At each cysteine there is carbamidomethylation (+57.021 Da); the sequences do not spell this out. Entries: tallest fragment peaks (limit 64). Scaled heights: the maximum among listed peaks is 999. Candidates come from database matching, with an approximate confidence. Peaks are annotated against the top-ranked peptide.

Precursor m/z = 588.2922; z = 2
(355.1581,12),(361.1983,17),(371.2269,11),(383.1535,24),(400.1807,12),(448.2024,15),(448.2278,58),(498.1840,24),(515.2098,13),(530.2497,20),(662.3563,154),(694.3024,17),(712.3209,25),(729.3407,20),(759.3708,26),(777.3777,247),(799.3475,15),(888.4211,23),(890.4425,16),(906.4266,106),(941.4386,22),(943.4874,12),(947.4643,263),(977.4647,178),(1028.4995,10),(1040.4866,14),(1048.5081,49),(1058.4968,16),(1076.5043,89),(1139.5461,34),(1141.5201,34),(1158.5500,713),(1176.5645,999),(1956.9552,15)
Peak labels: 448.2024 [y4] | 890.4425 [y7] | 947.4643 [y8] | 1058.4968 [y9-H2O] | 1076.5043 [y9]
Candidate sequences: {"VEGLDK[hydroxyisobutyryl]DGEK": "probable, 85%", "VEGLDKDGEK[hydroxyisobutyryl]": "unlikely, 5%"}
Formula: C49H82N12O21 | Error: -1.6 ppm | Matched intensity: 12% | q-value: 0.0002 | Protein: Alpha-2-macroglobulin receptor-associated protein (Lrpap1, P55302) | Protein's organism: Mus musculus | Neutral mass: 1174.570 Da | Residues whose order the peaks leave open: L4-K6, D7-K10

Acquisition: The specimen is from Mus musculus. The sample: material: kidney. The digesting enzyme was trypsin. MS used: timsTOF Pro. Fragment m/z values are singly charged equivalents where a charge could be assigned, and as recorded otherwise.